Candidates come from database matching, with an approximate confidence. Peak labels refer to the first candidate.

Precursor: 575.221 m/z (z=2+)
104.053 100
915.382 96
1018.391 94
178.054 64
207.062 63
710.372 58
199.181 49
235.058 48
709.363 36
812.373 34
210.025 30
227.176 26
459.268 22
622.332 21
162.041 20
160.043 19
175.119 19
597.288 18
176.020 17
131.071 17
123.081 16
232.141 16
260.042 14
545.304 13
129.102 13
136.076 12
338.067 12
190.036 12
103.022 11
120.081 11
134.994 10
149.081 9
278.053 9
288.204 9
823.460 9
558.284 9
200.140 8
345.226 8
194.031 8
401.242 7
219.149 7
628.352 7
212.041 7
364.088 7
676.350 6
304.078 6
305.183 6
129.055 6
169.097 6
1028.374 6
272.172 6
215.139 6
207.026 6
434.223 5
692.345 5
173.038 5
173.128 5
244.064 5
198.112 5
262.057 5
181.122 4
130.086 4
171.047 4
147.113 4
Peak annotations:
104.053,immonium M
136.076,immonium Y
175.119,y1+
207.026,internal-CC
207.062,a2+
232.141,y2+
235.058,b2+
338.067,b3+
345.226,y3+
459.268,y4+
622.332,y5+
709.363,y6+
812.373,y7+
915.382,y8+
1018.391,y9+
Shortlist:
#1 MCCCSYNIGR, 0.99
Modifications: none
Monoisotopic mass: 1148.4235 Da
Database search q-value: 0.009

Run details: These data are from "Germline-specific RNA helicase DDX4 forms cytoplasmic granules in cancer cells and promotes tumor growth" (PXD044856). The sample material stems from Homo sapiens. Sample conditions: treatment: anti-DDX4 immunoprecipitation; extract: immunoprecipitate. Protease: trypsin. Precursors were fragmented using HCD; instrument: LTQ Orbitrap Elite.